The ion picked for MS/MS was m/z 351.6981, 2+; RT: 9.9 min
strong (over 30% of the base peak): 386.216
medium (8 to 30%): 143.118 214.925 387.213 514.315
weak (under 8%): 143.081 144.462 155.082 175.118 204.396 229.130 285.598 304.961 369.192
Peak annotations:
m/z 155.082: internal PG
m/z 175.118: y1
m/z 369.192: y4-NH3
m/z 386.216: y4
m/z 514.315: y5
Peptide call: STKPGGR
Reliability: good
PTMs: none
Molecular formula: C28H51N11O10
Theoretical neutral mass: 701.3820 Da
Mass error: -0.6 ppm
Species: Mycobacterium tuberculosis
Measured neutral mass: 701.382 Da

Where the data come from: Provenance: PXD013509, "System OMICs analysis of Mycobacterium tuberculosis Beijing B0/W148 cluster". The biological material was derived from Mycobacterium tuberculosis. The sample: material: cells; medium: Middlebrook 7H9 with OADC; extract: whole-cell lysate, in-gel trypsin digest. Peptides were generated by digestion with trypsin. What were the spectra measured on? Q Exactive.